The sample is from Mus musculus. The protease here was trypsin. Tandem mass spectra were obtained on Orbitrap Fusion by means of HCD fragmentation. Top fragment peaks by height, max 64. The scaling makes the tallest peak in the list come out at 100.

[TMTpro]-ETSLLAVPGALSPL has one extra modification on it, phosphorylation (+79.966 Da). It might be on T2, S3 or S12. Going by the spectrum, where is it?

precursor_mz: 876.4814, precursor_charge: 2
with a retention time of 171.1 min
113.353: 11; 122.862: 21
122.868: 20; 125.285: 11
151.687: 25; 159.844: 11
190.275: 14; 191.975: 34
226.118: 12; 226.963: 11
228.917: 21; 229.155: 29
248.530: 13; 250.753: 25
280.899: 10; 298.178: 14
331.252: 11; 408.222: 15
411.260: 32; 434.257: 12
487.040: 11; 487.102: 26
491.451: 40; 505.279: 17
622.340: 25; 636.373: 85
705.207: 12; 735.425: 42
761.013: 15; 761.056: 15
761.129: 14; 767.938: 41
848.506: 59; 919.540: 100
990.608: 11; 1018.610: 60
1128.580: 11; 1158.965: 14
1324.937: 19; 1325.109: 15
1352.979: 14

Take b5 at 848.506, b6 at 919.540 and b7 at 1018.610: this evidence fits S12 and not S3. b5 at 848.506, b6 at 919.540 and b7 at 1018.610 can be matched with the modification on S12, but not with it on T2. The modification resides on S12; written in full, [TMTpro]-ETSLLAVPGALS[Phospho]PL.

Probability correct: 99%
Peak identities:
y2 229.16
b1 434.26
b3 622.34
b4 735.43
b5 848.51
b6 919.54
b7 1018.61
y3-H3PO4 298.18
y4-H3PO4 411.26
y7-H3PO4 636.37
int(PGA) 226.12